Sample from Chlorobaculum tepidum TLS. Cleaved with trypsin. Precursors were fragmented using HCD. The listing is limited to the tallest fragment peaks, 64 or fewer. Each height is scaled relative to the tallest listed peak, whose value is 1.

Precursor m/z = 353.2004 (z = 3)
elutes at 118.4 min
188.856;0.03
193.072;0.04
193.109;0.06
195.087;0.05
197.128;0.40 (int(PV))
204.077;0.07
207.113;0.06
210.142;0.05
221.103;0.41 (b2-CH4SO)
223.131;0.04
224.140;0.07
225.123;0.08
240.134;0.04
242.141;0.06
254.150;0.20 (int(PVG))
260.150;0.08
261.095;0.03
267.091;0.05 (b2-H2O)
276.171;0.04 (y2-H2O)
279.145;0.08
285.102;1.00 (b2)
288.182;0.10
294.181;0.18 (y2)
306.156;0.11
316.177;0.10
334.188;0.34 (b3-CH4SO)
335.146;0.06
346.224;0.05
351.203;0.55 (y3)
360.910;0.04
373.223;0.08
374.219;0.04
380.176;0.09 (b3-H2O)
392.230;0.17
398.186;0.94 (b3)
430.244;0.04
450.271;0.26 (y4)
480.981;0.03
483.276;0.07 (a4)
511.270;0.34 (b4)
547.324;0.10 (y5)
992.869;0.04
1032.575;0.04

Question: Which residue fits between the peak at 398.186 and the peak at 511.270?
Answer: A residue mass of 113.084, that of leucine or isoleucine (L/I), matches the observed gap of 113.084.

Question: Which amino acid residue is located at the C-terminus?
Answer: The residue is lysine (K).

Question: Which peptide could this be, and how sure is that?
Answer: M(+15.99)HLLPVGFK (99%)

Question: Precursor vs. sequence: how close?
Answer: theoretical_mz=353.2003; error=+0.3 ppm.